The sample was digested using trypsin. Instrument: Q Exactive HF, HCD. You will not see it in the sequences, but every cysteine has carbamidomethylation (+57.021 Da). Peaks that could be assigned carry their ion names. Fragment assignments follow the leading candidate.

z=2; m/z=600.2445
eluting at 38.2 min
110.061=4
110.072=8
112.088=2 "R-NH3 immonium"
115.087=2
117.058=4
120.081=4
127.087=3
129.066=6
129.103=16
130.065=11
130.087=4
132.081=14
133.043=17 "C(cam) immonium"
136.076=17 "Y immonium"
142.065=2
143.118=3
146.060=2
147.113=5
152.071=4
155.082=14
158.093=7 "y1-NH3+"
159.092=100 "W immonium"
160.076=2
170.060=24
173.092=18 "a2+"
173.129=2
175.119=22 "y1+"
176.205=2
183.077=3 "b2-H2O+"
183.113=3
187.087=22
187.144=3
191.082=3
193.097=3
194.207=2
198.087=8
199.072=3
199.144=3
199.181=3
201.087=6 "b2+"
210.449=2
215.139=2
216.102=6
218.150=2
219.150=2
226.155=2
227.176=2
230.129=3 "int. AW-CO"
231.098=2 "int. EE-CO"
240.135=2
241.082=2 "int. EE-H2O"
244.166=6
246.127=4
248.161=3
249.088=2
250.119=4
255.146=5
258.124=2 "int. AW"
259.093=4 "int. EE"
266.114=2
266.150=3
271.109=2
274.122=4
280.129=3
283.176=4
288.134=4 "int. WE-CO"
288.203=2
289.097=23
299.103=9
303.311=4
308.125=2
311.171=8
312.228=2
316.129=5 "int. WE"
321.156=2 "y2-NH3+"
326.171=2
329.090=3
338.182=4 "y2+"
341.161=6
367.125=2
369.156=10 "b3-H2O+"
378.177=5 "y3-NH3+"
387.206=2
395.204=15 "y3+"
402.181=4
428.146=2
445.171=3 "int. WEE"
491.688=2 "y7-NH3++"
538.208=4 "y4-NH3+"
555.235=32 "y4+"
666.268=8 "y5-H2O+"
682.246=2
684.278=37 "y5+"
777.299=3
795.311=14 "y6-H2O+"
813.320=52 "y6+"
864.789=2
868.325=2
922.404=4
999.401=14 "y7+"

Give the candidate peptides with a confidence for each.
1) EAWEECGYR [very strong, 99%]

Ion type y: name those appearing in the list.
y1, y2, y3, y4, y5, y6 and y7.

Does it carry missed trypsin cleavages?
Missed cleavages: none.

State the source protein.
Uridine diphosphate glucose pyrophosphatase NUDT14 (Nudt14, Q9D142), residues 122 to 130.